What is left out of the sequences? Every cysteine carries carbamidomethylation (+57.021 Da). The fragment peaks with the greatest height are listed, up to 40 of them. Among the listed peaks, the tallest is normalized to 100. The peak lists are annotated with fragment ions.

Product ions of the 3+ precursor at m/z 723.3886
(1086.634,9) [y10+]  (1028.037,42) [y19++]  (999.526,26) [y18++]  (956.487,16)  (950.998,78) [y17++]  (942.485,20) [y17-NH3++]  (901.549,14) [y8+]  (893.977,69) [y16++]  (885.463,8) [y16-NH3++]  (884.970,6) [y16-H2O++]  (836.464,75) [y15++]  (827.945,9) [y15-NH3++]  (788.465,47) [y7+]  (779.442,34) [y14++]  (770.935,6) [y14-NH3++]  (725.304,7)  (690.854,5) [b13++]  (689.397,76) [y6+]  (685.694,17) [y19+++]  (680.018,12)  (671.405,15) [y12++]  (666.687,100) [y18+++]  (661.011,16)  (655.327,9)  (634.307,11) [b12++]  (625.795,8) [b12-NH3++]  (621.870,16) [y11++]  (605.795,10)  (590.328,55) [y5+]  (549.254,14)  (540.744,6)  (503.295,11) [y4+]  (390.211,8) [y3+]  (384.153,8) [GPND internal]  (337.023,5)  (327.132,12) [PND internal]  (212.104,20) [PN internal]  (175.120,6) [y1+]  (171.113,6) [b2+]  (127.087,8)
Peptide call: LGPNDNDTVRGQIVVSLQSR, secure
Error: +4.3 ppm; Explained intensity: 89%; Backbone bonds with an ion: 16 of 19; Order not fixed by the main ion series: D7-T8, G11-Q12, Q18-S19

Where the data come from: The sample is from Homo sapiens. The peptides result from digestion with trypsin. Fragmentation: HCD.